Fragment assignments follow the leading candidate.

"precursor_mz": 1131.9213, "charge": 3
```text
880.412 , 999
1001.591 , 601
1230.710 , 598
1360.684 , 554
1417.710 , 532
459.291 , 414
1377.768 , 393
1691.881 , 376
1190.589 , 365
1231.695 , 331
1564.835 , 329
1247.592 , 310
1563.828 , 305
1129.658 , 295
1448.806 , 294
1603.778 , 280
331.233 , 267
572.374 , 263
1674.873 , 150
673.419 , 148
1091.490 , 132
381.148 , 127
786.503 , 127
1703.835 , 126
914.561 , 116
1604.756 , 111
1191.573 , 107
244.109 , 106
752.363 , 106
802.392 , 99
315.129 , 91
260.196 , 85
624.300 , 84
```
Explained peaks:
- y2 +LK, 260.20
- y3 +A, 331.23
- y4 +Q, 459.29
- y5 +L, 572.37
- y6 +T, 673.42
- y7 +L, 786.50
- y8 +Q, 914.56
- y9 +S, 1001.59
- y10 +Q, 1129.66
- y11 +T, 1230.71
- y12 +F, 1377.77
- y13 +A, 1448.81
- y14 +D, 1563.83
- y15 +Q, 1691.88
- b7, 752.36
- b9 +GA, 880.41
- b11 +PN, 1091.49
- b12 +V, 1190.59
- b13 +G, 1247.59
- b13 2+, 624.30
- b14 +L, 1360.68
- b15 +G, 1417.71
- b16 +W, 1603.78
- b16 2+, 802.39
- y15-NH3, 1674.87
- int. GW, 244.11
- int. QDA, 315.13
- int. HDGA, 381.15
- y14 iso1, 1564.84
First choice: ADTVLHDGAPNVGLGWVQDAFTQSQLTLQALK
Probability: 0.99
Other contenders: none
Elemental formula: C151H237N41O48 | Theoretical neutral mass: 3392.7365 Da | Bonds covered: 22 of 31 | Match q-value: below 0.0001 | Organism: Saccharomyces cerevisiae | Observed mass: 3392.742 Da | Residues the ladder does not order: A1-D7, G8-A9, P10-N11, L31-K32

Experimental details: The sample derives from Saccharomyces cerevisiae. Experimental condition: material: whole cell lysate, affinity pulldown eluate; medium: YPD; time: mid-exponential phase. The digestion used trypsin. Instrument | Q Exactive.